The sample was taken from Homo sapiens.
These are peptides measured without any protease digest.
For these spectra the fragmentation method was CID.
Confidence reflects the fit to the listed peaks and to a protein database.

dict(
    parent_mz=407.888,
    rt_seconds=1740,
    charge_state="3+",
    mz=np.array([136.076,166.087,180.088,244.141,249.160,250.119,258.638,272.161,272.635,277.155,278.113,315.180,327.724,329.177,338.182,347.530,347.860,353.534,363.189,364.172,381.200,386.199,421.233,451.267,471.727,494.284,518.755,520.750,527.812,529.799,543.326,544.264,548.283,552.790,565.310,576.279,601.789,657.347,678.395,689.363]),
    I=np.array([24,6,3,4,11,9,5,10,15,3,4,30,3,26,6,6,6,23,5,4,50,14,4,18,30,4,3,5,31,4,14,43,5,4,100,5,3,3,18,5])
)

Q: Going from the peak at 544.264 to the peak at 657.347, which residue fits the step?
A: Peak-to-peak difference 113.083; matches leucine or isoleucine (L/I), residue mass 113.084.

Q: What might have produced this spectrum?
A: SRHYLNIRY
Match confidence: 0.99

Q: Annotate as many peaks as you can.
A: 136.076 (Y immonium); 244.141 (b2); 249.160 (internal YL-CO); 272.635 (b4++); 277.155 (internal YL); 329.177 (b5++); 338.182 (y2); 363.189 (b3-H2O); 364.172 (b3-NH3); 381.200 (b3); 386.199 (b6++); 421.233 (y6++); 451.267 (y3); 544.264 (b4); 548.283 (y4-NH3); 565.310 (y4); 657.347 (b5); 678.395 (y5)

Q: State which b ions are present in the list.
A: b2, b3, b4, b5 and b6.